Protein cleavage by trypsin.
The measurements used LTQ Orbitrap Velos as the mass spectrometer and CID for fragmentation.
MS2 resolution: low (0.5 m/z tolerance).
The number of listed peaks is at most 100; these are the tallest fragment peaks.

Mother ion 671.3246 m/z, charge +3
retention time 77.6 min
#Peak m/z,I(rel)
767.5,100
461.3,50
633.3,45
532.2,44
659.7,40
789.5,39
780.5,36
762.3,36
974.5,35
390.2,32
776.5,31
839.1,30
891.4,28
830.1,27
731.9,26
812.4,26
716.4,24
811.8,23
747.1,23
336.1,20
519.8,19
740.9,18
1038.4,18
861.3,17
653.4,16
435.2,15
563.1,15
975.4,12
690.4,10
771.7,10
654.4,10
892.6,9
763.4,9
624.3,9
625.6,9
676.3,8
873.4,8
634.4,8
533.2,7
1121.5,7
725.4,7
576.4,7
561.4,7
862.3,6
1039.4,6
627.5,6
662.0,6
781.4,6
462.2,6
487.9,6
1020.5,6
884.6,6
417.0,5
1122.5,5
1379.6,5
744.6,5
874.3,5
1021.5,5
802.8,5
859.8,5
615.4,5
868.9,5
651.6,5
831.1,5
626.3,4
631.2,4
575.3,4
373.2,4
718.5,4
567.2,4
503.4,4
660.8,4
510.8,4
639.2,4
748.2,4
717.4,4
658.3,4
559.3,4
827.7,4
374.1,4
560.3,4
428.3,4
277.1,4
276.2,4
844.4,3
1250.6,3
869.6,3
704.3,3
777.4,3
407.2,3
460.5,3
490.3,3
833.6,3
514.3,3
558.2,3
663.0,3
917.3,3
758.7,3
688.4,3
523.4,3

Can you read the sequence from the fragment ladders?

The precursor appears at m/z 671.3246 with charge 3+; its neutral mass is 2010.952 Da.

Series: y; read from: C-terminus; start: water plus a proton (19.018):
y2 276.2: +257.2 = maybe A + W, or E + K/Q, or R + T; order not shown
y3 390.2: +114.0 = N
y4 461.3: +71.1 = A
y5 532.2: +70.9 = A
y6 633.3: +101.1 = T
y7 762.3: +129.0 = E
y8 891.4: +129.1 = E
y9 1038.4: +147.0 = F
From the last y ion to the whole peptide (MH+): 973.6 = a gap (residues unknown)

Start at 1.007 (a proton) and follow the b series from the N-terminus:
b(n) 336.1: +335.1 = a gap (residues unknown)
b(n) 435.2: +99.1 = V
b(n) 563.1: +127.9 = K/Q
b(n) 676.3: +113.2 = L/I
b(n) 861.3: +185.0 = maybe A + N, or G + K/Q; order not shown
b(n) 974.5: +113.2 = L/I
b(n) 1121.5: +147.0 = F
b(n) 1250.6: +129.1 = E
b(n) 1379.6: +129.0 = E

So far the sequence reads (335.1 Da)V(K/Q)L(185.0 Da)LFEETAAN(257.2 Da), with masses in place of the unread parts. I and L are not distinguished.

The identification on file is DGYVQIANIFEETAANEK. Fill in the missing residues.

335.1 Da is DGY, whose residues add up to 335.112.
185.0 Da is AN, whose residues add up to 185.080.
257.2 Da is EK, whose residues add up to 257.138.
Whole peptide: calculated 2010.953 Da, measured 2010.952.

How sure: almost certain
Peak identities:
- y2, 276.2
- b3, 336.1
- y3-NH3, 373.2
- y3, 390.2
- b4, 435.2
- y4, 461.3
- y4 M+1, 462.2
- y9(2+), 519.8
- y5, 532.2
- y5 M+1, 533.2
- b5, 563.1
- y10(2+), 576.4
- y11-H2O(2+), 624.3
- b11(2+), 625.6
- y6, 633.3
- y6 M+1, 634.4
- b6, 676.3
- b12(2+), 690.4
- y13-H2O(2+), 716.4
- y13(2+), 725.4
- b13-H2O(2+), 731.9
- b13(2+), 740.9
- y7, 762.3
- y7 M+1, 763.4
- b14-H2O(2+), 767.5
- b14(2+), 776.5
- y14-H2O(2+), 780.5
- y14(2+), 789.5
- b15(2+), 811.8
- y15-H2O(2+), 830.1
- y15(2+), 839.1
- b8, 861.3
- b8 M+1, 862.3
- b16(2+), 868.9
- y8-H2O, 873.4
- y8, 891.4
- b9, 974.5
- b9 M+1, 975.4
- y9, 1038.4
- y9 M+1, 1039.4
- b10, 1121.5
- b10 M+1, 1122.5
- b11, 1250.6
- b12, 1379.6